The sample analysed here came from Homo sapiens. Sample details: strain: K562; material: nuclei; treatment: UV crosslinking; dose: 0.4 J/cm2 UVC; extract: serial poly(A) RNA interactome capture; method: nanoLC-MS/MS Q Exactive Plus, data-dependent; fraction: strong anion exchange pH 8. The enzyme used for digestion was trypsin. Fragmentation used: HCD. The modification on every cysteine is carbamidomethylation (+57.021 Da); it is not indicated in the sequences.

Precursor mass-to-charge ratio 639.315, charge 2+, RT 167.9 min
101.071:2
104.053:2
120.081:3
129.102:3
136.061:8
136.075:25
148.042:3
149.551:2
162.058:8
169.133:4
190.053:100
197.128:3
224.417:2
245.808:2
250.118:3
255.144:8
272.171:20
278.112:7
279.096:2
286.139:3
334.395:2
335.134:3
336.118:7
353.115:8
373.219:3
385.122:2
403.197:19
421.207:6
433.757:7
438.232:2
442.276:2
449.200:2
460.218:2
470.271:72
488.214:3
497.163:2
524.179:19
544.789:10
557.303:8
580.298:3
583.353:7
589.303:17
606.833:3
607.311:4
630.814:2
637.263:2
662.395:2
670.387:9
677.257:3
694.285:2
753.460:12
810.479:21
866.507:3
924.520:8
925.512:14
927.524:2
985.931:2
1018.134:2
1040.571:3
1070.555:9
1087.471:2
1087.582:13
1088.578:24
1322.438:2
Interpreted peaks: 272.171 = y2+ +PR, 373.219 = y3+ +T, 470.271 = y4+ +P, 583.353 = y5+ +L, 753.460 = y7+ +IG, 810.479 = y8+ +G, 924.520 = y9+ +N, 1087.582 = y10+ +Y, 255.144 = y2-NH3+, 1070.555 = y10-NH3+, 335.134 = int YNG, 104.053 = imm(M), 136.075 = imm(Y)
Proposed peptide: [+43.0058]-M[+15.9949]YNGIGLPTPR (secure)
Modified residues: carbamylation on the N-terminus and oxidation on M1
Formula: C55H88N16O17S
Calculated monoisotopic mass: 1276.6234 Da
Bond coverage: 8 of 10
Source protein: Serine/arginine repetitive matrix protein 2 (SRRM2, Q9UQ35)